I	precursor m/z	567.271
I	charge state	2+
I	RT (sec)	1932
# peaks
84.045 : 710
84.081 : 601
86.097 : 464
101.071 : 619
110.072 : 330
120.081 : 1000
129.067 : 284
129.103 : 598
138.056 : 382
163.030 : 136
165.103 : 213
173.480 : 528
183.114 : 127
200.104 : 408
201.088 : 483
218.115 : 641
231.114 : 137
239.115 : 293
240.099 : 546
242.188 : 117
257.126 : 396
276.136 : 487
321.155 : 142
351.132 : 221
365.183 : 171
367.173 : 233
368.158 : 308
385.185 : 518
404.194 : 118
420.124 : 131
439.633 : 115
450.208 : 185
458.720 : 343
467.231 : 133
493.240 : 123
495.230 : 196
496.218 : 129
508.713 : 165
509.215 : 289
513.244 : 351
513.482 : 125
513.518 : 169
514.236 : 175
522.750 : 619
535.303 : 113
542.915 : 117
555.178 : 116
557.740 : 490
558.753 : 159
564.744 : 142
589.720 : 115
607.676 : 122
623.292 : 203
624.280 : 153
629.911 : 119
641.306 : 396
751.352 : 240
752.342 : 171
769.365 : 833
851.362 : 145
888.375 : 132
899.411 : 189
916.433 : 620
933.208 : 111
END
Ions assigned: {"84.045": "imm(Q-NH3)", "101.071": "a(1)+", "120.081": "imm(F)", "200.104": "y(2)-H2O+", "201.088": "y(2)-NH3+", "218.115": "y(2)+", "239.115": "b(2)-H2O+", "240.099": "b(2)-NH3+", "257.126": "b(2)+", "276.136": "int QF", "365.183": "y(3)+", "367.173": "b(3)-H2O+", "368.158": "b(3)-NH3+", "385.185": "b(3)+", "404.194": "int QQF", "493.240": "y(4)+", "495.230": "b(4)-H2O+", "496.218": "b(4)-NH3+", "513.244": "b(4)+", "623.292": "b(5)-H2O+", "624.280": "b(5)-NH3+", "641.306": "b(5)+", "751.352": "b(6)-H2O+", "752.342": "b(6)-NH3+", "769.365": "b(6)+", "899.411": "b(7)-NH3+", "916.433": "b(7)+"}
Candidate sequences:
- QQQQQQFQA: firm
Modified residues: none; Elemental formula: C47H72N16O17; Intensity explained: 55%; Cleavages seen: 6 of 8; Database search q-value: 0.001; Protein's organism: Homo sapiens; Measured neutral mass: 1132.527 Da; Residues the ladder does not order: Q8-A9

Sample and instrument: Sample origin: Homo sapiens. Recorded for this sample: run type: fraction series; strain: SK-N-MC expressing HLA-A*02:01; material: cells; health: Ewing sarcoma; treatment: interferon gamma; dose: 100 IU/mL; time: 24 h; extract: HLA class I peptides (bb7.2 immunoprecipitation); fraction: 9. No digest: the peptides were measured without adding a protease. Fragmentation: HCD; instrument: Orbitrap Fusion.